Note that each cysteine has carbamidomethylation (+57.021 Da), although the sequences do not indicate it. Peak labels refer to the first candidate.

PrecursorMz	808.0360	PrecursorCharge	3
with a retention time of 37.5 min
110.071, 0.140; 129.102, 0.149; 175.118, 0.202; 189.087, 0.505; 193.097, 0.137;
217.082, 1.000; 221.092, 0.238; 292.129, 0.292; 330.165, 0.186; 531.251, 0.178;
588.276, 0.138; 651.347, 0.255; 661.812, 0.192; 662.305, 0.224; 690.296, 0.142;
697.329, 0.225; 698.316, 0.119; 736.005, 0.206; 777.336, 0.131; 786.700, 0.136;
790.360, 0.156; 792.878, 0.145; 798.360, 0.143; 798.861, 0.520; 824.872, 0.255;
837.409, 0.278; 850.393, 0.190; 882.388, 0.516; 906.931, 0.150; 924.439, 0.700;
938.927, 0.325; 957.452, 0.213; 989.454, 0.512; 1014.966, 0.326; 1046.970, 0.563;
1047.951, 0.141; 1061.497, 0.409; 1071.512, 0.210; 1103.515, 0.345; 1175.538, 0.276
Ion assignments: 824.872 = y13++, 882.388 = y14++ +D, 938.927 = y15++ +I, 1046.970 = y17++ +DT, 1103.515 = y18++ +L, 736.005 = y18+++, 217.082 = b2 +SE, 330.165 = b3 +L, 989.454 = b9, 129.102 = y1-H2O, 792.878 = y13-CH4SO++, 850.393 = y14-CH4SO++, 906.931 = y15-CH4SO++, 1014.966 = y17-CH4SO++, 1071.512 = y18-CH4SO++, 698.316 = b12-H2O++, 189.087 = a2, 786.700 = prec-CH4SO+++, 110.071 = imm. H
Ranked matches:
  SELDTIDSQHRMQEDIEM(ox)TK (prob. 55%)
  SELDTIDSQHRM(ox)QEDIEMTK (prob. 35%)
These differ only in where the modification sits.
Measured neutral mass: 2421.086 Da

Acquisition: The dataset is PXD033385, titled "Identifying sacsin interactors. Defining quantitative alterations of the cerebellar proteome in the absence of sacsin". The study covers Homo sapiens and Mus musculus. The sample: strain: C57BL/6; material: cerebellum; genotype: Sacs knockout; extract: whole tissue lysate (8 M urea); method: Orbitrap Exploris 480. Proteolytic enzyme: trypsin. Fragmentation: HCD.